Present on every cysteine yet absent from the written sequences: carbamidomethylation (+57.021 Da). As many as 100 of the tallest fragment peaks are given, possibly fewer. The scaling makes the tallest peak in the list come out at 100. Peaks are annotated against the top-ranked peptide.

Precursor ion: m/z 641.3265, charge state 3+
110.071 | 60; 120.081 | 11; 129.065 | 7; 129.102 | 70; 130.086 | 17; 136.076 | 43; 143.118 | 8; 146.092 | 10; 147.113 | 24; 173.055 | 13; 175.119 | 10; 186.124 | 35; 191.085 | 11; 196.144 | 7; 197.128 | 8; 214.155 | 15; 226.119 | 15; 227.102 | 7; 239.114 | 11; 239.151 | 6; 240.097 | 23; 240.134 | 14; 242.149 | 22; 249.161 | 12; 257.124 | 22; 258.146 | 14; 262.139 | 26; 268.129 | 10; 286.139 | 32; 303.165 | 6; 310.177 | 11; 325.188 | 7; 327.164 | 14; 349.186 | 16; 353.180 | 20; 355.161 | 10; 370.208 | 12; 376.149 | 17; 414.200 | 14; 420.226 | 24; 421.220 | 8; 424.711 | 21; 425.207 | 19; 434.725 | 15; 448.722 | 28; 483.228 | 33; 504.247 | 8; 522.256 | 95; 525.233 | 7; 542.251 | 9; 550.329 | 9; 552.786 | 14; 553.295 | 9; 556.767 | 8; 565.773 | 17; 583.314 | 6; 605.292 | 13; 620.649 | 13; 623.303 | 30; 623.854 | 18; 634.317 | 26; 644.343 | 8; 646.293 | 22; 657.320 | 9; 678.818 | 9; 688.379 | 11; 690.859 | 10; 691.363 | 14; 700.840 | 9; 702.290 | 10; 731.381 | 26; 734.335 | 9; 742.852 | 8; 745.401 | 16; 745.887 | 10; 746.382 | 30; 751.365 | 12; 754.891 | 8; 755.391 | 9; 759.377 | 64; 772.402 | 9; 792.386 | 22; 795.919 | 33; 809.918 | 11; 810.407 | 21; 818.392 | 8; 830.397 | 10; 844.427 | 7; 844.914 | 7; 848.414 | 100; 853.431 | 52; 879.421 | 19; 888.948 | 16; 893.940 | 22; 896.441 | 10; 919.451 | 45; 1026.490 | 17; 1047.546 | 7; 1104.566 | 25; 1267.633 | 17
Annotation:
129.102 y(1)-H2O
130.086 y(1)-NH3
136.076 immonium Y
147.113 y(1)
173.055 b(2)
186.124 GK internal
214.155 LQ-CO internal
226.119 PQ internal
242.149 LQ internal
257.124 QQ internal
258.146 a(3)
262.139 y(2)
268.129 b(3)-H2O
286.139 b(3)
327.164 PQT internal
349.186 YGK internal
370.208 LQQ internal
376.149 PYD internal
414.200 b(4)
420.226 YGKA internal
424.711 y(7)++
425.207 y(3)
504.247 y(4)-H2O
522.256 y(4)
525.233 b(5)-NH3
542.251 b(5)
552.786 y(10)++
605.292 y(5)-H2O
623.303 y(5)
634.317 y(11)++
690.859 y(12)++
691.363 y(12)++ 13C
734.335 y(6)-NH3
745.887 y(13)-H2O++
746.382 y(13)-NH3++
751.365 y(6)
754.891 y(13)++
755.391 y(13)++ 13C
809.918 y(14)-H2O++
810.407 y(14)-NH3++
830.397 y(7)-H2O
848.414 y(7)
879.421 b(16)-H2O++
919.451 y(8)
1047.546 y(9)
1104.566 y(10)
1267.633 y(11)
Leading candidate: DGLQQLYGKAPQTPYDK [99%]
Calculated monoisotopic mass: 1920.9581 Da
Precursor error: -0.2 ppm
Cleavages seen: 15 of 16
Observed mass: 1920.958 Da
Stretches of unproven order: D1-G2

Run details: Experimental condition: run type: standard. The peptide ions were fragmented by HCD. Material: synthetic peptides.